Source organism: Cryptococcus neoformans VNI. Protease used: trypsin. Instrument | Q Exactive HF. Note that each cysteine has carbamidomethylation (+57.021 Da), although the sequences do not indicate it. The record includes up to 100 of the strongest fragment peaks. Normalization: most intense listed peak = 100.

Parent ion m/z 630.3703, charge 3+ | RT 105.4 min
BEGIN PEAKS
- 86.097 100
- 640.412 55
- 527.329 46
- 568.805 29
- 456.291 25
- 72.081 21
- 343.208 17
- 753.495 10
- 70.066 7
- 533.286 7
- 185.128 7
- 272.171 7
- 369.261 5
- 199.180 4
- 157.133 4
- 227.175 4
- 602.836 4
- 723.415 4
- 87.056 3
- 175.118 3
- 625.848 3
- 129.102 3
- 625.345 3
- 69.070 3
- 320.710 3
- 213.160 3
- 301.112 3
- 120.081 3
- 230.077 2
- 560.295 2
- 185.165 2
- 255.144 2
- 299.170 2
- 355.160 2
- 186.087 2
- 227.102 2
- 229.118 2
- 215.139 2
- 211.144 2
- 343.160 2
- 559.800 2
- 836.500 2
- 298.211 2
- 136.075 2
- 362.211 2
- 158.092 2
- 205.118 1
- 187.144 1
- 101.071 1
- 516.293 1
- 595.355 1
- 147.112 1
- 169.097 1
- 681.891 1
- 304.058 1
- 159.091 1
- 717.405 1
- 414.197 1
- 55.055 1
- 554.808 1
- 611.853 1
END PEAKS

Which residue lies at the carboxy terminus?
R (arginine).

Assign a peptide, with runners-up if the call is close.
VLRPEQIDNAIIALAPR (firm)

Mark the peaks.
{"Imm-P": 70.066, "Imm-V": 72.081, "Imm-L/I": 86.097, "Imm-N": 87.056, "Imm-Q": 101.071, "internal AI-CO": 157.133, "y1-NH3": 158.092, "internal AP": 169.097, "y1": 175.118, "internal AI": 185.128, "a2": 185.165, "internal NA": 186.087, "internal II-CO": 199.180, "b2": 213.160, "internal PE": 227.102, "internal II": 227.175, "internal ID": 229.118, "internal DN": 230.077, "y2-NH3": 255.144, "y2": 272.171, "internal AII": 298.211, "internal NAI": 299.170, "internal DNA": 301.112, "y6++": 320.710, "internal IDN": 343.160, "y3": 343.208, "internal PEQ": 355.160, "b6++": 362.211, "b3": 369.261, "internal IDNA": 414.197, "y4": 456.291, "y5": 527.329, "b9++": 533.286, "b10-H2O++": 559.800, "b10-NH3++": 560.295, "b10++": 568.805, "b5": 595.355, "b11++": 625.345, "b11++ M+1": 625.848, "y6": 640.412, "b12++": 681.891, "b13++": 717.405, "b6": 723.415, "y7": 753.495, "b7": 836.500}

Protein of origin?
Kynureninase (BNA5, J9VHN5), residues 159 to 175.